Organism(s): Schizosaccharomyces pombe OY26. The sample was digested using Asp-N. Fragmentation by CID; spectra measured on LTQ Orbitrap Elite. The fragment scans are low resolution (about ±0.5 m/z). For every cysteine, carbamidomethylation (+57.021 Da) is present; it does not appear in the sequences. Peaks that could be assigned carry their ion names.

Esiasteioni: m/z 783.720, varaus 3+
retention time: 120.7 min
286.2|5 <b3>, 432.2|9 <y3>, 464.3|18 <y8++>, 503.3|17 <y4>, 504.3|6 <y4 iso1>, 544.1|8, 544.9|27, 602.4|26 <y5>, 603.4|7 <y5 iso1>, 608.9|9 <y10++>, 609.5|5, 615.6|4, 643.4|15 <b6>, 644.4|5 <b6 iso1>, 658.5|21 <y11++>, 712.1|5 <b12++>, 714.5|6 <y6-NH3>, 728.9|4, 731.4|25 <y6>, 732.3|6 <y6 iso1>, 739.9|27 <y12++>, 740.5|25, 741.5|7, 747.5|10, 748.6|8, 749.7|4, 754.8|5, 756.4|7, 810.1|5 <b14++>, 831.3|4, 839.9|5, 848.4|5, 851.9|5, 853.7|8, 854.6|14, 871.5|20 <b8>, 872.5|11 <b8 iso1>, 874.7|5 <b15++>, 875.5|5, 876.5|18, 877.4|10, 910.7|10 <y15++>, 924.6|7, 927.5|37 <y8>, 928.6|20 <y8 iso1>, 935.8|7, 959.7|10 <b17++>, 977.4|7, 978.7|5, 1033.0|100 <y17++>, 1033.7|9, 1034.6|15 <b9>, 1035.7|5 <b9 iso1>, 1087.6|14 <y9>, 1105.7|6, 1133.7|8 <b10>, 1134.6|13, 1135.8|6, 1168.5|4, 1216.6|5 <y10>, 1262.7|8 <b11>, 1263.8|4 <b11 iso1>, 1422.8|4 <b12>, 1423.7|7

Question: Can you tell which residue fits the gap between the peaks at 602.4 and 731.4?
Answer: Spacing 129.0 -> glutamate (E), residue mass 129.0.

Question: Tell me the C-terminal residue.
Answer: The residue is arginine (R).

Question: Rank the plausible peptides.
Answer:
1. DGLPFIEVYVECPVEVAEQR: 99%

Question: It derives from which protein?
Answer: Adenylyl-sulfate kinase (met14, Q9P7G9), residues 122 to 141.